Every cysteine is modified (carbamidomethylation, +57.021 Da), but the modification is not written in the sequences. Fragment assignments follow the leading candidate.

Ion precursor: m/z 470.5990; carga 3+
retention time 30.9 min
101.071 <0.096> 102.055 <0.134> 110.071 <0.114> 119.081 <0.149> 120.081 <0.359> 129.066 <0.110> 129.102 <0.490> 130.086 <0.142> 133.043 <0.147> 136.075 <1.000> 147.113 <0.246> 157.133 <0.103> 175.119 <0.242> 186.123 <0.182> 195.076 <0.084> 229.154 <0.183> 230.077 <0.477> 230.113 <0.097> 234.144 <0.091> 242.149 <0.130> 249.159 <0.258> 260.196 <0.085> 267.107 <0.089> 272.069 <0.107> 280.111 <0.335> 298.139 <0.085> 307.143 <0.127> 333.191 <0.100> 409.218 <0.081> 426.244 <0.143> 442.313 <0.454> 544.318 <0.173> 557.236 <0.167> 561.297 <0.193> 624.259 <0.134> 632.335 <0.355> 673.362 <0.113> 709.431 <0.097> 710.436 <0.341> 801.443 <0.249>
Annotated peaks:
147.113	y1 +K
234.144	y2 +S
801.443	y8
632.335	b12^2+
129.102	y1-H2O
130.086	y1-NH3
249.159	a2
333.191	int GKF
101.071	imm Q
120.081	imm F
136.075	imm Y
Proposed sequence: YLGKFPAQTAVSK, probability 0.90
Modified residues: none
Formula: C66H104N16O18
Theoretical neutral mass: 1408.7715 Da
Precursor error: +2.6 ppm
Matched intensity: 41%
Bonds covered: 3 of 12
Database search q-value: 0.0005
From protein: Uncharacterized protein LOC116306860 (LOC116306860, A0A6P8J081)
Position in protein: 156-168
Neutral mass: 1408.775 Da

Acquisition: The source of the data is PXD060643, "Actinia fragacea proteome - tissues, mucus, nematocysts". Source organism: Actinia fragacea. Sample details: material: nematocysts; extract: SDT buffer protein extract, trypsin digest. Peptides were generated by digestion with trypsin. Measured on Q Exactive HF.